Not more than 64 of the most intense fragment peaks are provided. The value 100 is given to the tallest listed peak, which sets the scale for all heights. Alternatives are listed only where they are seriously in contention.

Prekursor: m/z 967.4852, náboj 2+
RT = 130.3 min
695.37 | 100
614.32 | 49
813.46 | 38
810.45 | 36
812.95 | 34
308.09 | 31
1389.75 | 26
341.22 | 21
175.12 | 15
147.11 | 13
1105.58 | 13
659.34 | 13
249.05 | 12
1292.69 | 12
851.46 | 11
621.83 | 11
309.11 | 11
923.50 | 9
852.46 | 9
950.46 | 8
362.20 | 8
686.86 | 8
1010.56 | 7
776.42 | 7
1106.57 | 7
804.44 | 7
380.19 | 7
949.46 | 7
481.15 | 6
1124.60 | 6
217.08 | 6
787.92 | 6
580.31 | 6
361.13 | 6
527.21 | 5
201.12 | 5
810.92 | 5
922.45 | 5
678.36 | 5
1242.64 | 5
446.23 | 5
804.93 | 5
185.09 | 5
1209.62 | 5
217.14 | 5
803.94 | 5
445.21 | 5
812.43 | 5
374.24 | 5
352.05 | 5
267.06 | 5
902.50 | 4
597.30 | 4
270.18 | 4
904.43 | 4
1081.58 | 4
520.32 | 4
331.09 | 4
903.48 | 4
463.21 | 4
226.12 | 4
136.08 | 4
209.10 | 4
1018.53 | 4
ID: SEGSPSPPANSLPVPAGNGAK
Probability: 0.99
Runners-up: none
Modified residues: none; Formula: C82H132N24O30; Mass error: +0.9 ppm; Bond coverage: 10 of 20; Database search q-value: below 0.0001; Protein: Microtubule-associated protein (map4l, E7FBI2); Neutral mass: 1932.956 Da; Residues the ladder does not order: S1-E2, G3-S4, P5-S6, P8-A9, S11-L12, P13-V14, P15-A16, G17-A20
Annotated peaks: 147.11: y1, 185.09: SP internal, 201.12: y2-NH3, 217.08: b2, 226.12: PAG internal, 361.13: b4, 380.19: PPAN internal, 446.23: y5, 527.21: b6-H2O, 580.31: PPANSL internal, 597.30: y7-NH3, 614.32: y7, 686.86: y15-NH3^2+, 695.37: y15^2+, 810.45: y9, 1010.56: y11, 1124.60: y12, 1292.69: y14, 1389.75: y15

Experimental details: Species: Danio rerio. Sample conditions: material: whole brain homogenate. Peptides were produced with trypsin as the protease. Run on Q Exactive.